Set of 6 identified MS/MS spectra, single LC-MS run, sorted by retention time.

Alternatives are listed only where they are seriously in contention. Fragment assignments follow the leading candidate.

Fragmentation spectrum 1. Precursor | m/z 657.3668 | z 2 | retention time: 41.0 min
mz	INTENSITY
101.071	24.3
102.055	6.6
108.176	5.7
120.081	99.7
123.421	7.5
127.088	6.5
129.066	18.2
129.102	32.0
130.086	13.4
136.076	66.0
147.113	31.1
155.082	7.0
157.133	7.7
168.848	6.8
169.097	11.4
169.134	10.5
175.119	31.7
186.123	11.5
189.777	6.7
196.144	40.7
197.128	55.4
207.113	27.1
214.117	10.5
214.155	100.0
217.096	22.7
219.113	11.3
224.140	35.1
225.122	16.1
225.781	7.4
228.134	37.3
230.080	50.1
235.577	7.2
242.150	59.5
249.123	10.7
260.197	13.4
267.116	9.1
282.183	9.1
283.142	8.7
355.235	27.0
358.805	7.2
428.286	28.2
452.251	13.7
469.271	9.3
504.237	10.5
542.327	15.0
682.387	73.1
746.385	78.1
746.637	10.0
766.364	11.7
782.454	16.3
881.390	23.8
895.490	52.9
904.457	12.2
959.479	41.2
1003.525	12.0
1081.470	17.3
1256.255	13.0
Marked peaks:
147.113,y(1) +K
260.197,y(2) +I
428.286,y(4) +PA
542.327,y(6) +GG
746.385,y(8) +GM[Oxidation]
242.150,b(2) +QL
355.235,b(3) +I
469.271,b(4) +N
129.102,y(1)-H2O
130.086,y(1)-NH3
682.387,y(8)-CH4SO
224.140,b(2)-H2O
225.122,b(2)-NH3
452.251,b(4)-NH3
101.071,a(1)
214.155,a(2)
282.183,internal-PAI
283.142,internal-GGPA
Best match: QLINVGM[Oxidation]GGPAIK
Conf.: 0.99
Theoretical neutral mass: 1312.7173 Da; Backbone bonds with an ion: 8 of 12; From protein: TldD/PmbA (TPE_2187, S6A4Q5); Precursor neutral mass: 1312.719 Da

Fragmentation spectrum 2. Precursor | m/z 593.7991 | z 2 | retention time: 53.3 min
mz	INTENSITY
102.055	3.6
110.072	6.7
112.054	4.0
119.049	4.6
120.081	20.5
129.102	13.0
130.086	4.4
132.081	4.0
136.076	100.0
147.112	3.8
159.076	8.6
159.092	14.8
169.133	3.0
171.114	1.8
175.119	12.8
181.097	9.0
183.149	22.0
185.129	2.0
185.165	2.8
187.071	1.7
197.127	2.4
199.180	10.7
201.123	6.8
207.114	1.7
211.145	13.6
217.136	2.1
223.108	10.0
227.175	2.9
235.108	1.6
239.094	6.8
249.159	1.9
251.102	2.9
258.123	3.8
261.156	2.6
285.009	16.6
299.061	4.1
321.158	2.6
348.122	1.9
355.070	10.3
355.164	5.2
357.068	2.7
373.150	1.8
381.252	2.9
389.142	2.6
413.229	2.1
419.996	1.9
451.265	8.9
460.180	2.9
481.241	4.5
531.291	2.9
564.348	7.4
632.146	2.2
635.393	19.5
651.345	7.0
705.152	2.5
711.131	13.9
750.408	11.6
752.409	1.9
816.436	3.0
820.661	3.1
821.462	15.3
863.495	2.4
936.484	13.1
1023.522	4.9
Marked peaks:
175.119,y(1) +R
451.265,y(3) +LY
564.348,y(4) +I
635.393,y(5) +A
821.462,y(6) +W
936.484,y(7) +D
1023.522,y(8) +S
251.102,b(2) +YS
321.158,y(2)-NH3
348.122,b(3)-H2O
223.108,a(2)
185.129,internal-AI
258.123,internal-WA
373.150,internal-DWA
389.142,internal-SDW
460.180,internal-SDWA
136.076,immonium Y
159.092,immonium W
Best match: YSDWAILYR
Conf.: 0.99
Theoretical neutral mass: 1185.5819 Da; Backbone bonds with an ion: 7 of 8; Precursor neutral mass: 1185.584 Da
Likely interfering peptide: LLPIVAVYGNK, charge 2, m/z 593.87; its peaks: y(1) 147.112, b(2) 227.175, y(2) 261.156, y(4) 481.241, y(6) 651.345, y(7) 750.408, y(8) 863.495

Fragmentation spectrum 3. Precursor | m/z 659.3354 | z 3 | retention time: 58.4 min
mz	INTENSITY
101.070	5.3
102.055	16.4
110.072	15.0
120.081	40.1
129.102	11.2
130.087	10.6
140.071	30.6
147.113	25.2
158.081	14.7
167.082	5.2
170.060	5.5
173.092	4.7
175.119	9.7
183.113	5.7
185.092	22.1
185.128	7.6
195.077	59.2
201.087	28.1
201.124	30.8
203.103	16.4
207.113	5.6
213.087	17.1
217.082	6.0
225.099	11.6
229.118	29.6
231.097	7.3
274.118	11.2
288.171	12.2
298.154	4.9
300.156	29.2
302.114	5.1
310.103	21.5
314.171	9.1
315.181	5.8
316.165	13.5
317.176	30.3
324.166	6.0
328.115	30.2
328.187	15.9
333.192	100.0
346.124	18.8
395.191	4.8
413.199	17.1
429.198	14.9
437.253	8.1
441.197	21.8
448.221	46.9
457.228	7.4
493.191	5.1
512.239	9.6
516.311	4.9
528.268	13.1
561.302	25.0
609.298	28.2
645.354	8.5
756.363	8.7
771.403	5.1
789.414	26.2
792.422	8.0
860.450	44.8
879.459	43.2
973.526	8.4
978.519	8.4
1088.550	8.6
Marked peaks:
175.119,y(1) +R
516.311,y(4) +EVL
645.354,y(5) +E
792.422,y(6) +F
879.459,y(7) +S
978.519,y(8) +V
225.099,b(2) +HS
324.166,b(3) +V
437.253,b(4) +I
609.298,b(6) +GD
756.363,b(7) +F
314.171,y(5)-H2O²⁺
101.070,immonium Q
102.055,immonium E
110.072,immonium H
120.081,immonium F
Best match: HSVIGDFNQVSFEEVLR
Conf.: 0.99
Theoretical neutral mass: 1974.9799 Da; Backbone bonds with an ion: 11 of 16; From protein: 2-dehydro-3-deoxy-phosphogluconate aldolase (TPE_0516, S5ZKA0); Precursor neutral mass: 1974.984 Da

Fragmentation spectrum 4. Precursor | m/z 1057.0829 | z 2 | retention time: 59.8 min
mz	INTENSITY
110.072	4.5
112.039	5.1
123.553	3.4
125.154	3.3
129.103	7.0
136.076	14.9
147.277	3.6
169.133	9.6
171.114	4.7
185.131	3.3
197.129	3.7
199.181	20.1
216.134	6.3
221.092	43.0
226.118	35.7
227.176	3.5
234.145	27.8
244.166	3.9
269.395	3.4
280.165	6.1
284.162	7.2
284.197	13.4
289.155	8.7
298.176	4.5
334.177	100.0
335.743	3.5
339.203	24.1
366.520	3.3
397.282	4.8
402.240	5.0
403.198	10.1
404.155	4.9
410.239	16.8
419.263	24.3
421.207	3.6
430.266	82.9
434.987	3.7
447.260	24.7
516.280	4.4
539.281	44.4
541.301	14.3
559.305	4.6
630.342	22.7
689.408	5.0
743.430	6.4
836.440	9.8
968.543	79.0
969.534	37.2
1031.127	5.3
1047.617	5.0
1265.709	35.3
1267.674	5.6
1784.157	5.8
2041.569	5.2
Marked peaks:
234.145,y(2) +SK
430.266,y(4) +PV
559.305,y(5) +E
630.342,y(6) +A
743.430,y(7) +I
968.543,y(9) +PQ
1265.709,y(12) +PSL
221.092,b(2) +YG
334.177,b(3) +L
447.260,b(4) +I
129.103,y(1)-H2O
216.134,y(2)-H2O
541.301,y(5)-H2O
419.263,a(4)
169.133,internal-PV-CO
171.114,internal-GL
197.129,internal-PV
199.181,internal-LI-CO
226.118,internal-PQ
227.176,internal-LI
280.165,internal-PSL-H2O
284.162,internal-PVS
284.197,internal-GLI
298.176,internal-PSL
339.203,internal-LPQ
397.282,internal-GLII
410.239,internal-PQIA
539.281,internal-PQIAE
136.076,immonium Y
Best match: YGLIISSNPSLPQIAEPVSK
Conf.: 0.99
Theoretical neutral mass: 2112.1467 Da; Backbone bonds with an ion: 10 of 19; From protein: Lipoprotein (TPE_1058, S6A8B8); Precursor neutral mass: 2112.151 Da

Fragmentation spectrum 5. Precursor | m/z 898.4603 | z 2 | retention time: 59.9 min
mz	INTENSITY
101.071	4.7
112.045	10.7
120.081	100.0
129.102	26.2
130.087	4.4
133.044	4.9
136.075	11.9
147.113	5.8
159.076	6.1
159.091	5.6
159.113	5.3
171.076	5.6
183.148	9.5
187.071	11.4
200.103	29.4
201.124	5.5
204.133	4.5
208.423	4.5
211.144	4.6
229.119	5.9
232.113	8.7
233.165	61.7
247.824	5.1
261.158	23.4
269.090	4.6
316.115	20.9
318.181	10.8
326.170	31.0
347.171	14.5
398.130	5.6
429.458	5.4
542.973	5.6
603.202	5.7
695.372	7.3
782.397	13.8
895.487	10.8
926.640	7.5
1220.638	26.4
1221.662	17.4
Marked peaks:
147.113,y(1) +K
695.372,y(6)
782.397,y(7) +S
895.487,y(8) +I
1220.638,y(11) +PLD
261.158,b(2) +FL
318.181,b(3) +G
129.102,y(1)-H2O
130.087,y(1)-NH3
233.165,a(2)
159.076,internal-TG
183.148,internal-PL-CO
187.071,internal-GE
201.124,internal-IS
211.144,internal-PL
229.119,internal-LD
316.115,internal-GEE
326.170,internal-PLD
120.081,immonium F
136.075,immonium Y
Best match: FLGEEPLDISTGLYNK
Conf.: 0.90
Theoretical neutral mass: 1794.9040 Da; Backbone bonds with an ion: 7 of 15; From protein: [Citrate [pro-3S]-lyase] ligase (citC, S6A4K7); Precursor neutral mass: 1794.906 Da

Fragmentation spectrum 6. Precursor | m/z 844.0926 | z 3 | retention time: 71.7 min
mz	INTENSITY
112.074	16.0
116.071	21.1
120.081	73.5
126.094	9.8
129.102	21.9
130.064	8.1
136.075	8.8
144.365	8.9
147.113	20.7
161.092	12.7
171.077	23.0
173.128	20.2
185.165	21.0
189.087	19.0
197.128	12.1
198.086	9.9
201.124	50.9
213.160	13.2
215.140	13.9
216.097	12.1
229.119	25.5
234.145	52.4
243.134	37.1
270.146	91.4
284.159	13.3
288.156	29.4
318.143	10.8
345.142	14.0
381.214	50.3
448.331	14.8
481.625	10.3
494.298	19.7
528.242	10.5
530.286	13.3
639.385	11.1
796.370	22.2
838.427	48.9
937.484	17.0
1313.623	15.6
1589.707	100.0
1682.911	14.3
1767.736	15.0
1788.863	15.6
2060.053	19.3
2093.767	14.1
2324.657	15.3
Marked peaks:
147.113,y(1) +K
234.145,y(2) +S
381.214,y(3) +F
494.298,y(4) +I
838.427,y(7) +TNE
189.087,b(2) +ST
288.156,b(3) +V
530.286,b(5) +LE
129.102,y(1)-H2O
171.077,b(2)-H2O
270.146,b(3)-H2O
161.092,a(2)
173.128,internal-TV-CO
185.165,internal-VL-CO
197.128,internal-TI-H2O
198.086,internal-NT-H2O
201.124,internal-TV
213.160,internal-VL
215.140,internal-TI
216.097,internal-NT
229.119,internal-ID
243.134,internal-LE
345.142,internal-TNE
120.081,immonium F
Best match: STVLEFSTIDLDGNTVTNEIFSK
Conf.: 0.90
Theoretical neutral mass: 2529.2486 Da; Backbone bonds with an ion: 8 of 22; From protein: Thioredoxin (TPE_1980, S6A8U8); Precursor neutral mass: 2529.256 Da

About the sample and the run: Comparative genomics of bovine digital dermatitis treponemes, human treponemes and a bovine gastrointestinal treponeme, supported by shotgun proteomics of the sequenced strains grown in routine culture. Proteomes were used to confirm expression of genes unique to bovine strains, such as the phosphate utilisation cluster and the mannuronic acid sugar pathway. Sample conditions: organism: Treponema pedis; material: cell pellet. Cleaved with trypsin. What were the spectra measured on? Q Exactive.